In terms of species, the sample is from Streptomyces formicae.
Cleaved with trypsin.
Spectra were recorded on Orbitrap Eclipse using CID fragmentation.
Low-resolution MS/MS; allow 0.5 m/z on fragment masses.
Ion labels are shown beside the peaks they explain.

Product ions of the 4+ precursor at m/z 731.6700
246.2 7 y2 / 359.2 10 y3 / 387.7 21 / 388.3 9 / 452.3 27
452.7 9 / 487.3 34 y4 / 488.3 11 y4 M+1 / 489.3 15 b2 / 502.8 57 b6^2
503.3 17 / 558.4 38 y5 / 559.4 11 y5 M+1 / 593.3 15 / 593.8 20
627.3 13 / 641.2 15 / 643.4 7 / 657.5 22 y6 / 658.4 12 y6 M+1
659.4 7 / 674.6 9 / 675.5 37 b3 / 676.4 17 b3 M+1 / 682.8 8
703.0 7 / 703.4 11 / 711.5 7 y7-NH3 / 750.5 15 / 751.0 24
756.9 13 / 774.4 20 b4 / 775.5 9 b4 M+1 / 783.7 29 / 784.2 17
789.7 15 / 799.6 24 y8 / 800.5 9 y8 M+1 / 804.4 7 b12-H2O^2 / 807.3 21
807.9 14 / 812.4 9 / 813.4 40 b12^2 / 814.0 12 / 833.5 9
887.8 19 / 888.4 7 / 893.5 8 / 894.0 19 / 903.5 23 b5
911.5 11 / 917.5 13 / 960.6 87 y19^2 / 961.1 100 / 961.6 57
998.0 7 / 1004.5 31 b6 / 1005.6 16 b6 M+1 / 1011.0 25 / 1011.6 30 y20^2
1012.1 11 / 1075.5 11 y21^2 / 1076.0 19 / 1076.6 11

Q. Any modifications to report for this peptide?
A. Yes. The peptide carries the following: a TMTpro tag on the N-terminus.

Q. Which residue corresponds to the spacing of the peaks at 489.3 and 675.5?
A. The residue matching the gap of 186.2 is tryptophan (W), residue mass 186.1.

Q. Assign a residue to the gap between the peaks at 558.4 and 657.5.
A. Taking the difference yields 99.1, in agreement with valine (V), residue mass 99.1.

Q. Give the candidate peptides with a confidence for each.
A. [TMTpro]-AIWVETPSNPLLGITDIAAVAQIAR
How sure: 99%

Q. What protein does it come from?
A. Cystathionine gamma-synthase (KY5_5095, A0A291QF77), residues 146 to 170.

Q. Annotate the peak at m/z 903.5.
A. The m/z 903.5 peak is b5, meaning the first 5 residues (AIWVE), charge 1+.

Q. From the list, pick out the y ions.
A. y2, y3, y4, y5, y6, y8, y19, y20 and y21.